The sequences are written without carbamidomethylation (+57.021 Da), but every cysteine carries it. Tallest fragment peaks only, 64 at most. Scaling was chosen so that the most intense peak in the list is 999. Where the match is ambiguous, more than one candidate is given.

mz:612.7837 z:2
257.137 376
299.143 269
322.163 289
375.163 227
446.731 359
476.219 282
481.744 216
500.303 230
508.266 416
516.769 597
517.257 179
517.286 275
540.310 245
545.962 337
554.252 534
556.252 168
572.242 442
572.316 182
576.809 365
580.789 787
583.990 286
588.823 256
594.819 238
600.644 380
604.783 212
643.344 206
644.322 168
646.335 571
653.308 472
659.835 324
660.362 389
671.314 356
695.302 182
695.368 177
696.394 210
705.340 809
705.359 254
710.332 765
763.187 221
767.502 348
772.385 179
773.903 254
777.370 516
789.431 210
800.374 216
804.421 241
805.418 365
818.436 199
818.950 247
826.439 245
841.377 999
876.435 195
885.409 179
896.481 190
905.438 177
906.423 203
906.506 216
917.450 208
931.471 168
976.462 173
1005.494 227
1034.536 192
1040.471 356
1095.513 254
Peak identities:
y4: 554.252
y5 +V: 653.308
y6 +G: 710.332
y7 +M: 841.377
y9 +AQ: 1040.471
b6: 572.242
b7 +V: 671.314
y6-CH4SO: 646.335
y7-CH4SO: 777.370
y8-CH4SO: 905.438
y8-H2O++: 476.219
Best hit: SPAQMGVTM(ox)MR
P(correct): 60%
Close rivals: SPAQMGVTMM(ox)R (confidence 40%)
Source protein: Succinate--CoA ligase [ADP-forming] subunit alpha, mitochondrial (CHLRE_03g193850v5, A8IWJ8) | Taxon: Chlamydomonas reinhardtii | Precursor neutral mass: 1223.553 Da

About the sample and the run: The sample analysed here came from Chlamydomonas reinhardtii. Sample details: material: purified mitochondria; extract: immunoprecipitation eluate. The proteins had been digested by trypsin. The mass spectrometer used for acquisition was Q Exactive.